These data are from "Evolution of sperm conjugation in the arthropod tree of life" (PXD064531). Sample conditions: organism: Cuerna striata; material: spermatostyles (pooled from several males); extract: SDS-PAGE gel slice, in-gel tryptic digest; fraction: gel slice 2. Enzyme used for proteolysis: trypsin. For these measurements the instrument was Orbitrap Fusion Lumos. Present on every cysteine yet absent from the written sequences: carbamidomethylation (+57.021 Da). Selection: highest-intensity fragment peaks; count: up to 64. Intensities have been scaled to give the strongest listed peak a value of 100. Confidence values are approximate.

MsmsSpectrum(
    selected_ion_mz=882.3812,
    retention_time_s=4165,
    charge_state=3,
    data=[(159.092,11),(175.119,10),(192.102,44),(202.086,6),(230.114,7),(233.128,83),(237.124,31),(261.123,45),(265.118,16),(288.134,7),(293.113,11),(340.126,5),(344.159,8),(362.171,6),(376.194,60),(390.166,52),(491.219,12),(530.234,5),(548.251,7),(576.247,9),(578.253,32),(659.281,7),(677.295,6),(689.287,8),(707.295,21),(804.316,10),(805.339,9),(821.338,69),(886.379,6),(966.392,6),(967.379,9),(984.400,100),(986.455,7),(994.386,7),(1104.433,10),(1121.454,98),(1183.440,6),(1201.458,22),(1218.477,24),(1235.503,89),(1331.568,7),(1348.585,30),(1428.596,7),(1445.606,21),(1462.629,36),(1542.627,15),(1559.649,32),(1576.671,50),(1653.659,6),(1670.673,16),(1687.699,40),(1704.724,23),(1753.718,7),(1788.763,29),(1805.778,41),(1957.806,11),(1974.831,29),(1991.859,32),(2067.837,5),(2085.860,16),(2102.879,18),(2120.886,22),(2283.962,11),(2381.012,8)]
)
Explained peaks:
* 175.119 = y1 +R
* 376.194 = y3 +SN
* 491.219 = y4 +D
* 578.253 = y5 +S
* 707.295 = y6 +E
* 821.338 = y7 +N
* 984.400 = y8 +Y
* 1121.454 = y9 +H
* 1235.503 = y10 +N
* 1348.585 = y11 +L
* 1462.629 = y12 +N
* 1576.671 = y13 +N
* 1704.724 = y14 +Q
* 1805.778 = y15 +T
* 1991.859 = y16 +W
* 2120.886 = y17 +E
* 2283.962 = y18 +Y
* 2381.012 = y19 +P
* 265.118 = b2 +YT
* 362.171 = b3 +P
* 689.287 = y6-H2O
* 804.316 = y7-NH3
* 966.392 = y8-H2O
* 967.379 = y8-NH3
* 1104.433 = y9-NH3
* 1218.477 = y10-NH3
* 1331.568 = y11-NH3
* 1445.606 = y12-NH3
* 1559.649 = y13-NH3
* 1687.699 = y14-NH3
* 1788.763 = y15-NH3
* 1974.831 = y16-NH3
* 2102.879 = y17-H2O
* 344.159 = b3-H2O
* 237.124 = a2
* 230.114 = int. TQ
* 233.128 = int. PY-CO
* 261.123 = int. PY
* 288.134 = int. WT
* 293.113 = int. YE
* 390.166 = int. PYE
* 530.234 = int. WTQN
* 576.247 = int. PYEW
* 677.295 = int. PYEWT
* 159.092 = imm(W)
Best hit: YTPYEWTQNNLNHYNESDSNR, almost certain, 99%
PTMs: none
Chemical formula: C114H157N33O41
Theoretical neutral mass: 2644.1215 Da
Intensity explained: 86%
Bonds covered: 18 of 20
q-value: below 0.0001
Order taken from the database: Y1-T2, S19-N20